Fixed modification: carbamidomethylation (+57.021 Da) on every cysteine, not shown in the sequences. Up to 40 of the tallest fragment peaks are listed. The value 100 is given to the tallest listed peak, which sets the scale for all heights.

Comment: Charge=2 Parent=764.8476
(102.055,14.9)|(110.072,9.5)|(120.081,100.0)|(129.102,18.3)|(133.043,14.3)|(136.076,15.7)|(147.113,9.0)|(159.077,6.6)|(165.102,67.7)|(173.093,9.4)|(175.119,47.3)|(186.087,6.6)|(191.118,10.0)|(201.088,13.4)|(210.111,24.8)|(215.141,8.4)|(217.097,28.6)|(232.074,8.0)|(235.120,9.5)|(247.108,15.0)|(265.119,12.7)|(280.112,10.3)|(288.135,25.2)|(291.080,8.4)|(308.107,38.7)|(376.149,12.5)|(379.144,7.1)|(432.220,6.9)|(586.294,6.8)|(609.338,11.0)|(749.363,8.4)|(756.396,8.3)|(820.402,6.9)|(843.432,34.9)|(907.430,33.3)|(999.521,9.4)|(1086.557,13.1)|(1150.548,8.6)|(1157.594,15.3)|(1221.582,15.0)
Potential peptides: {"FCASGVSAVAM(+15.99)AADR": 0.99}
Mods: oxidation on M11
Formula: C62H101N19O22S2
Error: -0.2 ppm
Cleavages seen: 7 of 14
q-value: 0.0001
Precursor neutral mass: 1527.681 Da
Order not shown by the fragments: F1-C2, S4-V6, V9-M11, A12-D14
Ion assignments: immonium F = 120.081 | immonium C(cam) = 133.043 | y1 = 175.119 | a2 = 280.112 | b2 = 308.107 | b3 = 379.144 | y4 = 432.220 | y6-CH4SO = 586.294 | y7 = 749.363 | y8-CH4SO = 756.396 | y8 = 820.402 | y9-CH4SO = 843.432 | y9 = 907.430 | y11-CH4SO = 999.521 | y12-CH4SO = 1086.557 | y12 = 1150.548 | y13-CH4SO = 1157.594 | y13 = 1221.582

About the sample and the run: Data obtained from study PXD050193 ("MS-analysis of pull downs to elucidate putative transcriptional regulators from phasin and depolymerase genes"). Species sampled: Cupriavidus necator H16. Sample conditions: strain: Re2058/pCB113 (derived from H16); material: promoter pull-down eluate from crude protein extract; medium: mineral salts medium with canola oil and urea; treatment: promoter DNA pull-down. Proteolytic enzyme: trypsin. Data acquired on Q Exactive HF. Peaks come from MaxQuant's processed lists, in which most multiply charged fragments are given as 1+.